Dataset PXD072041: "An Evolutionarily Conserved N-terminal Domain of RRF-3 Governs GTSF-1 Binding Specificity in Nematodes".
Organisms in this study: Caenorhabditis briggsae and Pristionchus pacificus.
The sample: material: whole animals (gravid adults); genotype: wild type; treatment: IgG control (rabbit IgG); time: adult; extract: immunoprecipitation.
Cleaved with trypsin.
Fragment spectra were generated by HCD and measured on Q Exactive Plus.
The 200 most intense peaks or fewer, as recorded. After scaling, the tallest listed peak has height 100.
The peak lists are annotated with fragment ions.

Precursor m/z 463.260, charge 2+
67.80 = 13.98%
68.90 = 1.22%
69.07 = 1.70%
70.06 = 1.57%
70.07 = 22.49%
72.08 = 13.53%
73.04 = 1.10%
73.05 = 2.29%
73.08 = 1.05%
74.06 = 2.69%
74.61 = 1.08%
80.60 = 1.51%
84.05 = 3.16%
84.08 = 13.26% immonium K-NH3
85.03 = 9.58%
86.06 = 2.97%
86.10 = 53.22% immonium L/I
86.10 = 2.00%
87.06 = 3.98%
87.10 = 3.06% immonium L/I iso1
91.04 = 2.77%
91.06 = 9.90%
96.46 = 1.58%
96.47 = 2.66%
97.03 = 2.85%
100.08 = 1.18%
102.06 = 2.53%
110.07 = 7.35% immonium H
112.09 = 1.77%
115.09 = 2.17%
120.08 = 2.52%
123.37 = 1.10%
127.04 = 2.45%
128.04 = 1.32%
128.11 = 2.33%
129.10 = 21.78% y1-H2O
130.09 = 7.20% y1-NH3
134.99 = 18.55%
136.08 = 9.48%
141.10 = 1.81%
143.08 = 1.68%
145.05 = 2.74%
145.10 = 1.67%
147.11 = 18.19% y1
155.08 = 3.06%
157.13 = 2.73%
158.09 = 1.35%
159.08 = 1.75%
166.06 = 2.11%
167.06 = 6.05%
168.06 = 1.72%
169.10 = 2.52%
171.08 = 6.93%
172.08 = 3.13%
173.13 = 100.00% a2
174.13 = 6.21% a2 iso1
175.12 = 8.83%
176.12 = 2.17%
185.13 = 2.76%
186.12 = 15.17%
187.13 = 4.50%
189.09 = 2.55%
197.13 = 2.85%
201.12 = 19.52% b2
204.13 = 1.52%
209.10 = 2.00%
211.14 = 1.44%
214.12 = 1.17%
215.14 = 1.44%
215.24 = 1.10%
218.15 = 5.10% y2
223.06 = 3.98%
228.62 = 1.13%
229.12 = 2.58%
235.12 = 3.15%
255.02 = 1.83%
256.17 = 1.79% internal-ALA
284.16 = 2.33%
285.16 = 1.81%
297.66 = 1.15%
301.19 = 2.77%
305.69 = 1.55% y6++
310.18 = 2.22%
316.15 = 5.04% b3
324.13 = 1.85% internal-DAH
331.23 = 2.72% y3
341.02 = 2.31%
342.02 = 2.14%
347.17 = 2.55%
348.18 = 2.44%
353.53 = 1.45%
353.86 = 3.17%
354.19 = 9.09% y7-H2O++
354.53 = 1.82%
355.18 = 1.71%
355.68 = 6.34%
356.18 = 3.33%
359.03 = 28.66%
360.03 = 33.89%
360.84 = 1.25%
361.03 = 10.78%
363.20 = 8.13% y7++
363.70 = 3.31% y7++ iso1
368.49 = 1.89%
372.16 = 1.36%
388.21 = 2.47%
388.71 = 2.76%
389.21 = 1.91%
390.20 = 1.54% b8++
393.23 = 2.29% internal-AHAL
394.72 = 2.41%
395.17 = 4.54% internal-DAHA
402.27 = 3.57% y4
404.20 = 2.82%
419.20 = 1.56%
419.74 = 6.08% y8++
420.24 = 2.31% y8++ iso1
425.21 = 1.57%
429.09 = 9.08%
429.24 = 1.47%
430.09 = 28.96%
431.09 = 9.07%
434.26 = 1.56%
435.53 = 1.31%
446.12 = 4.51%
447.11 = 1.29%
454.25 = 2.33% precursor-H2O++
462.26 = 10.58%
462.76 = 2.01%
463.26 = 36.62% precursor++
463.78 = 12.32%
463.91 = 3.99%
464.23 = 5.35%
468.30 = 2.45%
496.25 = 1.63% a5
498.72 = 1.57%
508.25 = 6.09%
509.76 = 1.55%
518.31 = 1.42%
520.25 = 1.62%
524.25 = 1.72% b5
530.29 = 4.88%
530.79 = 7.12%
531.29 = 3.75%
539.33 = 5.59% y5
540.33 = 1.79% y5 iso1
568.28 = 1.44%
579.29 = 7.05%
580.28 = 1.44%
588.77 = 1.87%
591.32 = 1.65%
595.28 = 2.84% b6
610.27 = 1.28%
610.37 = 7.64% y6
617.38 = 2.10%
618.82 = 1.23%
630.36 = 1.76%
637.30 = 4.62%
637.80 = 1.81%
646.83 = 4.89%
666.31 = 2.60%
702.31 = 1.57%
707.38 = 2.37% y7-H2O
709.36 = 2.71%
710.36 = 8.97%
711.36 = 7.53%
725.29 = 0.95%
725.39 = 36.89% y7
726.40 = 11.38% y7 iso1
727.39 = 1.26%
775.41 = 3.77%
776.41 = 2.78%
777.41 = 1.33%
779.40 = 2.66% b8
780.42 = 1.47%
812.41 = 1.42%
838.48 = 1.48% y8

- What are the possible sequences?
  * SIDAHALAK (prob. 99%)

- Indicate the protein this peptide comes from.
  Ymel-1 (WBGene00109401, A0A2A6BJD8, Pristionchus pacificus), residues 966 to 974.

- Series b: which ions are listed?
  b2, b3, b5, b6 and b8.

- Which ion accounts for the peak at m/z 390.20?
  At m/z 390.20: b8++, corresponding to the first 8 residues (SIDAHALA), charge 2+.

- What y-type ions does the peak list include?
  y1, y2, y3, y4, y5, y6, y7 and y8.